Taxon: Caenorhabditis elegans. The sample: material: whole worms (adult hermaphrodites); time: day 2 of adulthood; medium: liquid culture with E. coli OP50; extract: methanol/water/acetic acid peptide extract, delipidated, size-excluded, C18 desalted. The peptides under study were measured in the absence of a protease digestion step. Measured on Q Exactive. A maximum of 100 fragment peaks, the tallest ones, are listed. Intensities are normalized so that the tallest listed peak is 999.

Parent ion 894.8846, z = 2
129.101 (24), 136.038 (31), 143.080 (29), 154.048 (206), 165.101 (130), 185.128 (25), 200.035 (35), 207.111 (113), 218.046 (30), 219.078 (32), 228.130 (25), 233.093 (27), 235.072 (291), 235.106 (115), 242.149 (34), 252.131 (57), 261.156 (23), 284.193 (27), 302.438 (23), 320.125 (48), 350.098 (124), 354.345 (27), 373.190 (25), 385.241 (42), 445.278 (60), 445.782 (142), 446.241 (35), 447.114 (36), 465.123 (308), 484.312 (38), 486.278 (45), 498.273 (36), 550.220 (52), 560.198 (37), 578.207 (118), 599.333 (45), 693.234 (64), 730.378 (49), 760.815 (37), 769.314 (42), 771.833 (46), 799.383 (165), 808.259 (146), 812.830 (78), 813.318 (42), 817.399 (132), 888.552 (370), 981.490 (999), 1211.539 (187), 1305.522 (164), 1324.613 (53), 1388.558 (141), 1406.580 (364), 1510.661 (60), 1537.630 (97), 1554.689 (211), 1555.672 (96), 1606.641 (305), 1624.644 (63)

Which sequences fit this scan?
SM[+15.9949]DDLDDPRLMTMSF-[-0.9840]
Posterior probability: 99%
Other contenders: none in contention

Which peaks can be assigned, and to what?
981.49 y8 | 1406.58 b12 | 465.12 b4 | 1606.64 b14-H2O | 235.07 b2 | 1554.69 y13 | 1211.54 y10 | 1305.52 b11 | 808.26 b7 | 1388.56 b12-H2O | 165.10 y1 | 350.10 b3 | 578.21 b5 | 1537.63 b13 | 812.83 b14 2+ | 693.23 b6 | 1624.64 b14 | 252.13 y2 | 1324.61 y11 | 320.13 int TMS | 769.31 b13 2+ | 560.20 b5-H2O | 447.11 b4-H2O | 219.08 int MS | 233.09 int MT

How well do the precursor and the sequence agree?
The calculated m/z comes out at 894.8837, for an error of +1.0 ppm.

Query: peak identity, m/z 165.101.
m/z 165.101 is assigned as y1, that is, the last residue (F), charge 1+.